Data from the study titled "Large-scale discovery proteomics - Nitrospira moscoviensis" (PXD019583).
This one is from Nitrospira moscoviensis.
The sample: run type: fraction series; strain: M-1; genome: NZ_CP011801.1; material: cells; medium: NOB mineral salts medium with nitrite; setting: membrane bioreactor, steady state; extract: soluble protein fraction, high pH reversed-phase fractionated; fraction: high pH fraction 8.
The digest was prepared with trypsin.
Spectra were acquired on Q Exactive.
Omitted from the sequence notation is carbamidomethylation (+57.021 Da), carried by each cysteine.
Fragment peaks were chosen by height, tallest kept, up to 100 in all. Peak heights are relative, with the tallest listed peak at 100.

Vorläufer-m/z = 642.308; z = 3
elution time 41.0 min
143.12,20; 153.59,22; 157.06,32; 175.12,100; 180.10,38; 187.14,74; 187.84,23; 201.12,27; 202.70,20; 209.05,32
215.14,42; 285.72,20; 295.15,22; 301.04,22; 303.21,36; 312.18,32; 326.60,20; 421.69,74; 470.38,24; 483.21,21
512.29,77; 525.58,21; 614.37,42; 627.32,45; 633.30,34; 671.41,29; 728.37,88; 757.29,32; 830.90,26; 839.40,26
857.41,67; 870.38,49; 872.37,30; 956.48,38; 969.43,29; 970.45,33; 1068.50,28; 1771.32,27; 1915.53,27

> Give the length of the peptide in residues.
Residue count: 17.

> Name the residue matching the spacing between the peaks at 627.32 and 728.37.
The difference is 101.05, which corresponds to threonine (T), residue mass 101.05.

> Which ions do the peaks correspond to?
y1 = 175.12, y2 = 312.18, y4 = 512.29, y5 = 627.32, y6 = 728.37, y7 = 857.41, y8 = 956.48, b7 = 757.29, b8 = 870.38, b9 = 969.43, y2-NH3 = 295.15, y7-H2O = 839.40, b2-H2O = 157.06, int. SI = 201.12

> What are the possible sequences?
SSAVDHCLVVETDSIHR
P(correct): 0.99
Alternative assignments: none in contention

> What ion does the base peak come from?
The identity of the m/z 175.12 peak is y1: the last residue (R), charge 1+.